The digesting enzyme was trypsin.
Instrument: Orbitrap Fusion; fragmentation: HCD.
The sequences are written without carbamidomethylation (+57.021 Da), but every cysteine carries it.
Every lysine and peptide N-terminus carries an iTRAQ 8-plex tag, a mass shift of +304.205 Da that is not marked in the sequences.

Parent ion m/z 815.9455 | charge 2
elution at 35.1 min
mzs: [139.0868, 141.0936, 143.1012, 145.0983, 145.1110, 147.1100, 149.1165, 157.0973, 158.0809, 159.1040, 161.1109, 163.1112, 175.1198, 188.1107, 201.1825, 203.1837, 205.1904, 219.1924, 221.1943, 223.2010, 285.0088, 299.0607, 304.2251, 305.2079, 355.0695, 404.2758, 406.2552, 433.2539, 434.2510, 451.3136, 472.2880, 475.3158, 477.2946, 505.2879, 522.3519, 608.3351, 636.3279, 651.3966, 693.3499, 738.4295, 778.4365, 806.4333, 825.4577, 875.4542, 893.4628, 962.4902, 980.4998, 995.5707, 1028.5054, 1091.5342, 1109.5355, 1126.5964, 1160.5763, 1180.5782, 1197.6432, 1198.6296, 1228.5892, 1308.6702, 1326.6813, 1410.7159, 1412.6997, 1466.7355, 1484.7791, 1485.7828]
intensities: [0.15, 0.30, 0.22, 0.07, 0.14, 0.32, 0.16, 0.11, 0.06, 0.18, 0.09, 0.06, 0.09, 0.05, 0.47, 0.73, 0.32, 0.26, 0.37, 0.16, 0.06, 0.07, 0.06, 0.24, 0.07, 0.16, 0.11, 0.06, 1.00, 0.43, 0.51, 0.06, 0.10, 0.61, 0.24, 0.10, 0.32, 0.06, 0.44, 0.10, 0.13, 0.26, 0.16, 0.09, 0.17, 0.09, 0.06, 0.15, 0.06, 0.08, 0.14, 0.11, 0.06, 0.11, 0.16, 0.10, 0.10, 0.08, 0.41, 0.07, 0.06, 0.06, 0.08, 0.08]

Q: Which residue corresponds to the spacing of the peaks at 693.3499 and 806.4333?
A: Gap: 113.0834 | Match: leucine or isoleucine (L/I) | Residue mass: 113.0841

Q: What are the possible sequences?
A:
#1 EAMGLSSEAK, very strong

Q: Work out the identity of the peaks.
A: 305.2079 [cleaved tag]; 406.2552 [a1]; 434.2510 [b1]; 451.3136 [y1]; 477.2946 [a2]; 505.2879 [b2]; 522.3519 [y2]; 608.3351 [a3]; 636.3279 [b3]; 651.3966 [y3]; 693.3499 [b4]; 738.4295 [y4]; 778.4365 [a5]; 806.4333 [b5]; 825.4577 [y5]; 875.4542 [b6-H2O]; 893.4628 [b6]; 962.4902 [b7-H2O]; 980.4998 [b7]; 995.5707 [y7]; 1091.5342 [b8-H2O]; 1109.5355 [b8]; 1126.5964 [y8]; 1180.5782 [b9]; 1197.6432 [y9]

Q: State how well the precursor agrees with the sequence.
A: The deviation from the calculated m/z of 815.9501 is -5.7 ppm.

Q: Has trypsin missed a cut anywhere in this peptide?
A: Zero.